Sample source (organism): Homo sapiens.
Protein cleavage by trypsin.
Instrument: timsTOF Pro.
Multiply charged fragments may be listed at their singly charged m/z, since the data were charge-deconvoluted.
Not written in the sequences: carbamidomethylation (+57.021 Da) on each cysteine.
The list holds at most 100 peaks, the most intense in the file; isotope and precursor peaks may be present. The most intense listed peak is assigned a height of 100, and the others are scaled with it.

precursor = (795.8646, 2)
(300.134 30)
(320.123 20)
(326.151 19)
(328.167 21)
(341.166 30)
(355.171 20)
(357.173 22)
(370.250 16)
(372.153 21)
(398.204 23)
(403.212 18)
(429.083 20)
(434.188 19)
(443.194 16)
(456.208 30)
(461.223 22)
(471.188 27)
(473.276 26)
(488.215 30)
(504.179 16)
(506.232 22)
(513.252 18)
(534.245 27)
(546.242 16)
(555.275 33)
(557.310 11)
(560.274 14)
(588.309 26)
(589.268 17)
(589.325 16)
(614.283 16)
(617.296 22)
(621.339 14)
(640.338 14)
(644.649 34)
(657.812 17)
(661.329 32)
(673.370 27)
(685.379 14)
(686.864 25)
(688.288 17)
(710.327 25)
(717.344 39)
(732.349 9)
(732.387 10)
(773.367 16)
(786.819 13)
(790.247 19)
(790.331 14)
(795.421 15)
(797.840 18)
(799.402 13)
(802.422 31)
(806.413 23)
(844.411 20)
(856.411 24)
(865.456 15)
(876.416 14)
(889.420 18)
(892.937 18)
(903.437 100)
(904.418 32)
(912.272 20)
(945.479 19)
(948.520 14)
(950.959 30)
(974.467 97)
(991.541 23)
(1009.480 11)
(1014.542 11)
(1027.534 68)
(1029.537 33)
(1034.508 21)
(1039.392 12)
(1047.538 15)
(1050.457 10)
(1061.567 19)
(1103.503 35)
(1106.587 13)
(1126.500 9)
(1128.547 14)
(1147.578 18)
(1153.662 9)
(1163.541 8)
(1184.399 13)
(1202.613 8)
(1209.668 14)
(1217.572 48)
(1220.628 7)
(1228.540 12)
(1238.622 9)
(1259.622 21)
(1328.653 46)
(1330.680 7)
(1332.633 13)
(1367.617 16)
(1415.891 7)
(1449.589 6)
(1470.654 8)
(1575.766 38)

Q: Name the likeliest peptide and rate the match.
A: MELNEAWEDLQGR - very strong, 99%

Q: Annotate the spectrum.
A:
| m/z | ion |
|---|---|
| 903.437 | y_7 |
| 974.467 | y_8 |
| 1217.572 | y_10 |
| 717.344 | y_6 |
| 1103.503 | y_9 |
| 488.215 | b_4 |
| 471.188 | b_4-NH3 |
| 473.276 | y_4 |
| 588.309 | y_5 |
| 357.173 | internal ELN |
| 688.288 | b_6 |